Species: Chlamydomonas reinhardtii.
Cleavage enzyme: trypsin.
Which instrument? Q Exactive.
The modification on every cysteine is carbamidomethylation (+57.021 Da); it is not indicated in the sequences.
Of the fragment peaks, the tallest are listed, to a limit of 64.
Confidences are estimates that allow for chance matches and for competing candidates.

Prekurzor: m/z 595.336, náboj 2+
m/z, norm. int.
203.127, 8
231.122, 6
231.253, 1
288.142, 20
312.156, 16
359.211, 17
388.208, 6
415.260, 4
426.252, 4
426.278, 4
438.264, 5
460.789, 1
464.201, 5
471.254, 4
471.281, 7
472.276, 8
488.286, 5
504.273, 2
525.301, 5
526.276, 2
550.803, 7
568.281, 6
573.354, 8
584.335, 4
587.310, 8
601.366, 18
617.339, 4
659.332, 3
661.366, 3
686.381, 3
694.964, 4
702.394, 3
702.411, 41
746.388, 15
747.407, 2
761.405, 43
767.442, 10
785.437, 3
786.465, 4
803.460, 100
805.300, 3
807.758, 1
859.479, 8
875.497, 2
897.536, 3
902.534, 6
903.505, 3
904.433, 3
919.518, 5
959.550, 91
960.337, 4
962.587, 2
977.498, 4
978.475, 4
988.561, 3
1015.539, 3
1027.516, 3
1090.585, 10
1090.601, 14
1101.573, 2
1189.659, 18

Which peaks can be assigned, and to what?
- 488.29: y4
- 601.37: y5 +L
- 702.41: y6 +T
- 803.46: y7 +T
- 902.53: y8 +V
- 959.55: y9 +G
- 1090.59: y10 +M
- 288.14: b3 +VMG
- 702.39: b7
- 1015.54: b10 +DVV
- 471.25: y4-NH3
- 584.34: y5-NH3
- 785.44: y7-H2O
- 471.28: y9-H2O^2
- 1189.66: parent

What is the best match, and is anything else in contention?
  VMGVTTLDVVR (near certain)

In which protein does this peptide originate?
Malate dehydrogenase, mitochondrial (Q42686), residues 203 to 213 (shared; other genes: 1).

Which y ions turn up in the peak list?
y4, y5, y6, y7, y8, y9 and y10.

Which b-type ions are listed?
b3, b7 and b10.

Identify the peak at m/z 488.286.
At m/z 488.286 the ion is y4, which denotes the last 4 residues (DVVR), charge 1+.